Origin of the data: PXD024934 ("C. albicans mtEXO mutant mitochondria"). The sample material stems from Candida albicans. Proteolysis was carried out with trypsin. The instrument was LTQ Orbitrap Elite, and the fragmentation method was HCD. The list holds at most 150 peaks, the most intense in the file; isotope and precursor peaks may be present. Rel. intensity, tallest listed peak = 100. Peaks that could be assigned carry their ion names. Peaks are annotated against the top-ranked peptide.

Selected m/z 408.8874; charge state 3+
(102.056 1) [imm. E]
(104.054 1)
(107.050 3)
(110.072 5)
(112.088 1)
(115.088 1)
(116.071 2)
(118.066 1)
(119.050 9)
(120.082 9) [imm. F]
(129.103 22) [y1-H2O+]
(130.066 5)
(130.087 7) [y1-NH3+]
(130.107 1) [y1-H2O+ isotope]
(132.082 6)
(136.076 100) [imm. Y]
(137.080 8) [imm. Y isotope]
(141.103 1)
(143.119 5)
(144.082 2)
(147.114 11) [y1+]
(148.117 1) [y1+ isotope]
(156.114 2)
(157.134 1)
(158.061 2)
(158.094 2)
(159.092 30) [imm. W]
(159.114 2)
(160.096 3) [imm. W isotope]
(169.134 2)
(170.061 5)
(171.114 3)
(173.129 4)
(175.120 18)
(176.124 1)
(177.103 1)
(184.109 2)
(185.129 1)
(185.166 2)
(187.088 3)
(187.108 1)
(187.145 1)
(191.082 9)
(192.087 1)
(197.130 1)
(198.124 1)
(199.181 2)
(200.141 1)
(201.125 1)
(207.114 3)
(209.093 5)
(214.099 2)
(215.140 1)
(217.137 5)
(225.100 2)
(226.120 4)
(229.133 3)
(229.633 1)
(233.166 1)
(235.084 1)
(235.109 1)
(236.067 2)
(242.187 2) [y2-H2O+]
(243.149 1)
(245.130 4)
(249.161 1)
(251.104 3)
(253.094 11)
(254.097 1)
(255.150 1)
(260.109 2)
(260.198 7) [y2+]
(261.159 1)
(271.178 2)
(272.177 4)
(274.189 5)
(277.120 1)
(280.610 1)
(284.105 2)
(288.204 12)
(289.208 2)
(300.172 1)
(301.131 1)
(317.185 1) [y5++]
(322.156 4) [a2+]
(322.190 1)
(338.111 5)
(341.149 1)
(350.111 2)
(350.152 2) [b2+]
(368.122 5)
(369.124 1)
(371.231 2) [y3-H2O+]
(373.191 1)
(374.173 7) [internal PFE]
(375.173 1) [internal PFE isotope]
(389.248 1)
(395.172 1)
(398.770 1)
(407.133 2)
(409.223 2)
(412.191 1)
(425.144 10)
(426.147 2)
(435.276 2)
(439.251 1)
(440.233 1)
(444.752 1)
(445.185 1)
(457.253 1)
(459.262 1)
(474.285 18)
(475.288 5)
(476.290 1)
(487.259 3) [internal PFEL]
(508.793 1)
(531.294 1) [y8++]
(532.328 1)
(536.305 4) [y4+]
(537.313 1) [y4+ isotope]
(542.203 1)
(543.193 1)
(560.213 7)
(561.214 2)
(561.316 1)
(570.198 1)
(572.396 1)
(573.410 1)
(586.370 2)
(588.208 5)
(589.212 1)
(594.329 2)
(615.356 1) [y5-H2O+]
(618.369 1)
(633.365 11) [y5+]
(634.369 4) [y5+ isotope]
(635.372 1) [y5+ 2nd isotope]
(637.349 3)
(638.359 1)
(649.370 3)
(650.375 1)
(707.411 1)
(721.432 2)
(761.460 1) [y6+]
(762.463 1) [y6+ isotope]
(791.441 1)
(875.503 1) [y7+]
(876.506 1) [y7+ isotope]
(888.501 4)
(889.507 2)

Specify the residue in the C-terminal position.
Lysine (K)

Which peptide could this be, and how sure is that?
YWNKPFELK
Confidence: confident
Another precursor seems to contribute: DHDGYYWIR, 3+, precursor 408.85. Ions: y1+ 175.120 | b2+ 253.094 | y2+ 288.204 | b3+ 368.122 | b4+ 425.144 | y3+ 474.285 | b5+ 588.208 | y4+ 637.349